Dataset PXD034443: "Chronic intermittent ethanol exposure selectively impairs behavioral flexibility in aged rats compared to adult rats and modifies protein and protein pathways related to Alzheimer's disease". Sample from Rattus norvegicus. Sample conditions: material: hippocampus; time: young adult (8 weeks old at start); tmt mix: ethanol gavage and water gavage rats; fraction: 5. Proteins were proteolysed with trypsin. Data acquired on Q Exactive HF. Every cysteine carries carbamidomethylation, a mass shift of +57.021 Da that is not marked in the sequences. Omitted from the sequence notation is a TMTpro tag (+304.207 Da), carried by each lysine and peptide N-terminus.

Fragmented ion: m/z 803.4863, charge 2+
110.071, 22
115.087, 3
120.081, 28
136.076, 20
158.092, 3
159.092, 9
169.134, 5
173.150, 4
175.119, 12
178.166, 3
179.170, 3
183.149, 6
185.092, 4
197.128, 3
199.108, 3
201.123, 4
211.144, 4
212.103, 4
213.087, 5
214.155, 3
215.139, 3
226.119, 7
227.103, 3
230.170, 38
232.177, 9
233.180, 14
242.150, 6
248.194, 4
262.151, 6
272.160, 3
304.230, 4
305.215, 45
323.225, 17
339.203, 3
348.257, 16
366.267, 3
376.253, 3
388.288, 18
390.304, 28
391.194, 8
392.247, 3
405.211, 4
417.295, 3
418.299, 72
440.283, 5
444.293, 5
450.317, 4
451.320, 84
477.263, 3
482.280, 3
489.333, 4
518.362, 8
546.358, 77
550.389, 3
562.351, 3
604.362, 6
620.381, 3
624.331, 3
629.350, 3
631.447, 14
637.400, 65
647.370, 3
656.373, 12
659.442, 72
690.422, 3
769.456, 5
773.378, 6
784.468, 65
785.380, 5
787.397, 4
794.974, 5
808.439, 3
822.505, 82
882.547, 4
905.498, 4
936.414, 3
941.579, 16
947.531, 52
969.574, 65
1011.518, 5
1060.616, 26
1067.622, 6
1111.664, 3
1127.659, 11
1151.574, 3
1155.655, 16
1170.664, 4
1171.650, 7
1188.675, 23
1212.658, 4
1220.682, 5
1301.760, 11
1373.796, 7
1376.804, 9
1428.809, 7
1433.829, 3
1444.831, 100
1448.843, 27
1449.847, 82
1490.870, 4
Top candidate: LQLYFWK
Estimated confidence: firm
Also possible: nothing close
Calculated monoisotopic mass: 1604.9576 Da | Precursor mass error: +0.3 ppm | Cleavages seen: 6 of 6 | Residues whose order the peaks leave open: none
Fragment ions: {"451.320": "y1", "637.400": "y2", "784.468": "y3", "947.531": "y4", "1060.616": "y5", "1188.675": "y6", "418.299": "b1", "546.358": "b2", "659.442": "b3", "822.505": "b4", "969.574": "b5", "1155.655": "b6", "1171.650": "y6-NH3", "390.304": "a1", "518.362": "a2", "631.447": "a3", "941.579": "a5", "1127.659": "a6", "794.974": "parent-NH3 2+", "214.155": "int(QL-CO)", "242.150": "int(QL)", "405.211": "int(QLY)", "120.081": "F immonium", "136.076": "Y immonium", "159.092": "W immonium", "305.215": "tag ion"}